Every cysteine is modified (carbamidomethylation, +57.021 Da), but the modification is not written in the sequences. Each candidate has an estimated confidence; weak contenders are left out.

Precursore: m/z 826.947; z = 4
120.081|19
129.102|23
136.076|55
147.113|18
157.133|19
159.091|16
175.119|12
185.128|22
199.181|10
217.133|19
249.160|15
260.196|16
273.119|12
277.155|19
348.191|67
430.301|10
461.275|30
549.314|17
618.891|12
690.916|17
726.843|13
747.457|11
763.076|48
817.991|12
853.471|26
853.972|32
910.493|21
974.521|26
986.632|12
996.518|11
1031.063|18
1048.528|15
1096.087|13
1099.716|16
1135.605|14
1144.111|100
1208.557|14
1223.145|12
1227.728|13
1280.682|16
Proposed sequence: ALYLIATNGTPELQNPEKLSAIFRDFLNR
Match probability: 0.90
Modifications: none
Molecular formula: C150H238N40O44
Intensity explained: 67%
Bonds covered: 11 of 28
Taxon: Homo sapiens
Measured neutral mass: 3303.759 Da
Peak labels: y1 +R = 175.119, y4 +FLN = 549.314, y14(2+) = 853.471, y15(2+) +N = 910.493, y16(2+) +Q = 974.521, y17(2+) +L = 1031.063, y19(2+) +PE = 1144.111, y19(3+) = 763.076, y21(2+) +GT = 1223.145, b2 +AL = 185.128, b3 +Y = 348.191, b4 +L = 461.275, y19-NH3(2+) = 1135.605, a2 = 157.133, int LY-CO = 249.160, int TNG = 273.119, int LY = 277.155, imm. F = 120.081, imm. Y = 136.076, y14(2+) iso1 = 853.972

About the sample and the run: The material is from Homo sapiens. The sample: clinical group: histologically normal; time: fetal; material: testis; extract: basic reversed-phase peptide fractionation; method: basic reversed-phase fractionation, LTQ Orbitrap Elite; fraction: 03. Protease used: trypsin. The data were collected using HCD fragmentation.